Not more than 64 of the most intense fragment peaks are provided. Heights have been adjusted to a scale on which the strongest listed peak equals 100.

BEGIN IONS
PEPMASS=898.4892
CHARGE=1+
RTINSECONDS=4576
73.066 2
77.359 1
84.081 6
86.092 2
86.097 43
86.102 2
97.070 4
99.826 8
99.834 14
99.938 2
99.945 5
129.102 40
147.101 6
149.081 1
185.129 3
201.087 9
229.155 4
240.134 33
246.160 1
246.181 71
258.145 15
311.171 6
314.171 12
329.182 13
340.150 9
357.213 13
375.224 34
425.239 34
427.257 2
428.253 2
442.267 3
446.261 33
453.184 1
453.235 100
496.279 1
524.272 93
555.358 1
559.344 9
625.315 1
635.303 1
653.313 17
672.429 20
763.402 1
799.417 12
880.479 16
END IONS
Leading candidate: (pyro)-QDLLAEKV
P(correct): 99%
Close rivals: none in contention
Elemental formula: C40H67N9O14; Monoisotopic mass: 897.4807 Da; Error: +1.3 ppm; Explained intensity: 85%; Backbone bonds with an ion: 5 of 7; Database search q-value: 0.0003; Protein: Guanine nucleotide-binding protein G(s) subunit alpha isoforms short (GNAS, P63092); Location: 294-301; Taxon: Homo sapiens; Residues the ladder does not order: Q1-D2, K7-V8
Assignments: 84.08 is imm K-NH3, 86.10 is imm L/I, 185.13 is LA internal, 201.09 is AE internal, 240.13 is EK-H2O internal, 246.18 is y2+, 258.15 is EK internal, 311.17 is AEK-H2O internal, 314.17 is LAE internal, 329.18 is AEK internal, 340.15 is b3+, 357.21 is y3-H2O+, 375.22 is y3+, 425.24 is a4+, 427.26 is LLAE internal, 428.25 is y4-H2O+, 442.27 is LAEK internal, 446.26 is y4+, 453.24 is b4+, 496.28 is a5+, 524.27 is b5+, 559.34 is y5+, 625.32 is a6+, 635.30 is b6-H2O+, 653.31 is b6+, 672.43 is y6+, 763.40 is b7-H2O+, 880.48 is precursor-H2O+

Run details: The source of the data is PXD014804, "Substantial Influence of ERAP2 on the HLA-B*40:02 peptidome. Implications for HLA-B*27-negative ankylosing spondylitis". Taxon: Homo sapiens. Sample conditions: strain: HMy2.C1R transfected with HLA-B*40:02; material: B lymphoblastoid cells; extract: HLA class I-bound peptides (W6/32 immunoaffinity, acid elution). Note that the peptides were measured with no protease digestion. For these measurements the instrument was Q Exactive and fragmentation was done by HCD.